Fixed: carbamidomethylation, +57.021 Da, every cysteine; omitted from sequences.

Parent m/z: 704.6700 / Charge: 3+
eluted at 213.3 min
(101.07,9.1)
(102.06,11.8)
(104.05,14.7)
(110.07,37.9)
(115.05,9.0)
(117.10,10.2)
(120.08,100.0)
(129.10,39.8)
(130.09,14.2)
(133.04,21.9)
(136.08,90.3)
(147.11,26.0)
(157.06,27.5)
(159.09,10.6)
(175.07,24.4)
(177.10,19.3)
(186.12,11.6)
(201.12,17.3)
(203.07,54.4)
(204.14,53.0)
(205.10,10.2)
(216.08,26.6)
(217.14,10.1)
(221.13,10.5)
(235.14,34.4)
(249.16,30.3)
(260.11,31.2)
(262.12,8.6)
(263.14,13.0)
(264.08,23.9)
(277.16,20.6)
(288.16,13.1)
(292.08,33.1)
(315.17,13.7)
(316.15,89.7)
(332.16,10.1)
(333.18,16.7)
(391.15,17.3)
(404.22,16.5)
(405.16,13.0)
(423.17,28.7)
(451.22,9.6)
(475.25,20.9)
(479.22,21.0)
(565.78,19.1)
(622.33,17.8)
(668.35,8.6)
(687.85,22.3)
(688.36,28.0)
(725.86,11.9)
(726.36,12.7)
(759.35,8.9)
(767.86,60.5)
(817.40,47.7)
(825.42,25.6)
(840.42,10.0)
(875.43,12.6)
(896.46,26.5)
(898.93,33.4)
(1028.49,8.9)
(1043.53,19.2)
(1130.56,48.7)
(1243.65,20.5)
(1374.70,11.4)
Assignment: SDIYVCMISFAHNVAAQ[Deamidated]GK
Confidence: 99%
Formula: C92H142N24O29S2
Calculated monoisotopic mass: 2110.9816 Da
Explained intensity: 83%
Backbone bonds with an ion: 15 of 18
From protein: Rab GDP dissociation inhibitor beta (GDI2, P50395)
Location: 330-348
Species: Homo sapiens
Peak assignments: 104.05 (M immonium), 110.07 (H immonium), 120.08 (F immonium), 129.10 (y1-H2O), 130.09 (y1-NH3), 133.04 (C(cam) immonium), 136.08 (Y immonium), 147.11 (y1), 175.07 (a2), 186.12 (y2-H2O), 201.12 (int. IS), 203.07 (b2), 204.14 (y2), 235.14 (int. YV-CO), 249.16 (int. IY-CO), 260.11 (int. VC), 263.14 (int. YV), 264.08 (int. CM-CO), 277.16 (int. IY), 288.16 (a3), 292.08 (int. CM), 315.17 (y3-H2O), 316.15 (b3), 333.18 (y3), 391.15 (int. VCM), 404.22 (y4), 405.16 (int. CMI), 423.17 (int. YVC), 451.22 (a4), 475.25 (y5), 479.22 (b4), 565.78 (y11²⁺), 622.33 (y12²⁺), 687.85 (y13²⁺), 759.35 (y14-NH3²⁺), 767.86 (y14²⁺), 817.40 (y15²⁺), 825.42 (y8), 896.46 (y9), 898.93 (y16²⁺), 1043.53 (y10), 1130.56 (y11), 1243.65 (y12), 1374.70 (y13)

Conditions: The sample was sourced from Homo sapiens. Tandem mass spectra were obtained by HCD.